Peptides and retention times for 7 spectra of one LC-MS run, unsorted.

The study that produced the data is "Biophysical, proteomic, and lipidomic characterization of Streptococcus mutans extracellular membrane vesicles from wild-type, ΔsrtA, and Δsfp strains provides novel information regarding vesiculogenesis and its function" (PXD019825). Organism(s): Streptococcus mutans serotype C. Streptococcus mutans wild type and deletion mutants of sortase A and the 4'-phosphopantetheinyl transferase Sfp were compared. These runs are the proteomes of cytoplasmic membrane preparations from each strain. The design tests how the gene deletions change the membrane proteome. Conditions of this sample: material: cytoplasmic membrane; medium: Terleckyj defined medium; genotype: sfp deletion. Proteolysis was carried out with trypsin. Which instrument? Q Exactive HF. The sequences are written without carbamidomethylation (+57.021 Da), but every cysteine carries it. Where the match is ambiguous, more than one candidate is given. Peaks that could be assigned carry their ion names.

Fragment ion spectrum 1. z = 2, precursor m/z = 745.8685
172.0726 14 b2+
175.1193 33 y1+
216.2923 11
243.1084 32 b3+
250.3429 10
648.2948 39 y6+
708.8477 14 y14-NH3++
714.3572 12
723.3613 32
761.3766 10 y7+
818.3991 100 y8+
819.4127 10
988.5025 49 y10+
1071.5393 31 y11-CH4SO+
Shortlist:
  GNALM[+15.9949]GIGIGTGEER [very strong, 99%]
RT (min): 54.3

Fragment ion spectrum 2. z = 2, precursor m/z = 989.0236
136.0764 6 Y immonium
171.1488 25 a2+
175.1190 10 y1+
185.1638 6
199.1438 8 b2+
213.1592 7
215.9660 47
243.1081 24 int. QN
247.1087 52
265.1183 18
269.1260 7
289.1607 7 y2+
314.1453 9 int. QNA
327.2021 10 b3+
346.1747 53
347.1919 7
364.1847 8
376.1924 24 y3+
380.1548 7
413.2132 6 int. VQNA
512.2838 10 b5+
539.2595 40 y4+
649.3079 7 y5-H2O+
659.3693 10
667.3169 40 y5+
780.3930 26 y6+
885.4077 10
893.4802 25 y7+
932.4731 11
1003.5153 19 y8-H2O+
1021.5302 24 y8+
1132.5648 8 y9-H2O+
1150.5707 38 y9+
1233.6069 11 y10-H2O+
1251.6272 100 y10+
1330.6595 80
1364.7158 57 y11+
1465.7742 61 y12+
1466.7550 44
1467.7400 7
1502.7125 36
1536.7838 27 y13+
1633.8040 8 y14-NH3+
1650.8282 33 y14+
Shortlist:
  VVQNATLTEQLLQYSNR [very strong, 99%]
Likely also present: YTVLGDPTEACLNVVAEK, charge 2, m/z 989.99; its peaks: 265.1183 = b2+, 347.1919 = y3+, 364.1847 = b3+, 659.3693 = y6+, 1330.6595 = y12+, 1502.7125 = y14+
RT (min): 81.7

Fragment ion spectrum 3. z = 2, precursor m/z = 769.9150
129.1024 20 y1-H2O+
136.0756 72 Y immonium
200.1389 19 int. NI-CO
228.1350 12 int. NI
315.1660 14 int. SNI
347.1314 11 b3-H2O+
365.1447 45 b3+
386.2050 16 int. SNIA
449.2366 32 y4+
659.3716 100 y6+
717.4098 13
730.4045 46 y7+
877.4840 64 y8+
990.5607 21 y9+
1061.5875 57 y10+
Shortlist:
  YSNIAIFAPISNTK [very strong, 99%]
RT (min): 79.1

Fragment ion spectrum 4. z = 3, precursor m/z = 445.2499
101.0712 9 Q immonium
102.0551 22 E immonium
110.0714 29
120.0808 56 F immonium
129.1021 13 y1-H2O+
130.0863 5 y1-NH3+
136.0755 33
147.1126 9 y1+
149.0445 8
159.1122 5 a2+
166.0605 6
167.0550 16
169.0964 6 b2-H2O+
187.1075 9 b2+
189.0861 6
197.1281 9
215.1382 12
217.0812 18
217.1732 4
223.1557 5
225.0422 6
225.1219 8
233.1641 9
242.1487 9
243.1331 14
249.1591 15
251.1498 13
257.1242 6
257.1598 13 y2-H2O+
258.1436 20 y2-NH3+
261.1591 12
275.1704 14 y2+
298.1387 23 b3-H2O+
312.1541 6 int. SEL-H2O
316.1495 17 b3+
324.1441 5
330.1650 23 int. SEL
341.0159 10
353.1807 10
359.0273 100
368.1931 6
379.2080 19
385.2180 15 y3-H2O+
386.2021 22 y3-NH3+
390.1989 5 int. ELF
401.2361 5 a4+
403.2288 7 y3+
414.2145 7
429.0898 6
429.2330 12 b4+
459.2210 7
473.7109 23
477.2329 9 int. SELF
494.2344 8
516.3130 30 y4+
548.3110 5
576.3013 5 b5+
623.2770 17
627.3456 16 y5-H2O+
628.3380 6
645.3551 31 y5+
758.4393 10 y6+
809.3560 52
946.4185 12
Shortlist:
  VSELFLELQQK [very strong, 99%]
Likely also present: LYLHWEDFGR, charge 3, m/z 445.89; its peaks: 379.2080 = y3+, 494.2344 = y4+, 623.2770 = y5+, 809.3560 = y6+, 946.4185 = y7+
RT (min): 75.9

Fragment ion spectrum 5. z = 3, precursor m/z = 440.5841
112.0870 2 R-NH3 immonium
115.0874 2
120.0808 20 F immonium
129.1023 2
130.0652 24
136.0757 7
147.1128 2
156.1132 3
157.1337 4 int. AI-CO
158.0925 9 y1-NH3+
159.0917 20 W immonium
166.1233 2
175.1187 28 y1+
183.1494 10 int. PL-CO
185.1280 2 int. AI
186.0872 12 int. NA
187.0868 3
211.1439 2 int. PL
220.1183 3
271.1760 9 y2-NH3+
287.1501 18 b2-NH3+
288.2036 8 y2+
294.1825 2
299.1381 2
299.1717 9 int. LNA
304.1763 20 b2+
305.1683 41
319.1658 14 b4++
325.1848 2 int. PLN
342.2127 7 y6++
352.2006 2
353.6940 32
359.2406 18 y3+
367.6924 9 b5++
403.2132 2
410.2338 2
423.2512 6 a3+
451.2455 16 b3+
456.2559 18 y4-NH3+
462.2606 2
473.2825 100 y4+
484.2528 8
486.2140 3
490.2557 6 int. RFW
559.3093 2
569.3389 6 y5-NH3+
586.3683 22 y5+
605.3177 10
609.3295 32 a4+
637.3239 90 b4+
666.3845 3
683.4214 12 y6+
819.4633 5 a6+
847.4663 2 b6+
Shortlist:
  FRFWPLNAIR [very strong, 99%]
RT (min): 86.5

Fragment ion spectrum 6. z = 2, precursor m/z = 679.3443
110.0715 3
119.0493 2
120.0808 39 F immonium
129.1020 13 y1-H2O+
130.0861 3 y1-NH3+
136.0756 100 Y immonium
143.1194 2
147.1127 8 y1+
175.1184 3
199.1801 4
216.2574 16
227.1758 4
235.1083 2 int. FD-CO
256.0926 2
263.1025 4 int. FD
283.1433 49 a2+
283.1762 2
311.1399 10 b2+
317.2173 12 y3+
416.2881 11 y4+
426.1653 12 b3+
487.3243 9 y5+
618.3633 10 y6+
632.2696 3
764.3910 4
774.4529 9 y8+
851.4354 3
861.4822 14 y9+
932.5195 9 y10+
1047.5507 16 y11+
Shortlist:
  YFDASGVMAVGLK [very strong, 99%]
RT (min): 82.1

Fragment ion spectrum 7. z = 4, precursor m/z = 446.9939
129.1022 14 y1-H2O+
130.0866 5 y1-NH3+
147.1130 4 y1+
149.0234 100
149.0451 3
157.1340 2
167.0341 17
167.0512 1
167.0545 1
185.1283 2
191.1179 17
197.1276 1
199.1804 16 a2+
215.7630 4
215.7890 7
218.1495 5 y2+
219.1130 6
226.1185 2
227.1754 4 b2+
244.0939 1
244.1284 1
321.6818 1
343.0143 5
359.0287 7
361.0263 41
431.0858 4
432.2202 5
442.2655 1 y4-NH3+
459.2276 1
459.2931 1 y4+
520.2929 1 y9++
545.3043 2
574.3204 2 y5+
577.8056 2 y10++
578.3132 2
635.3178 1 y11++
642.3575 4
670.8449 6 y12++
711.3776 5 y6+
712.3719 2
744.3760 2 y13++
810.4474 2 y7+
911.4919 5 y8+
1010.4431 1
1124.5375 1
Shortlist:
  LLAFADDKTVHDQLAK [very strong, 99%]
RT (min): 49.0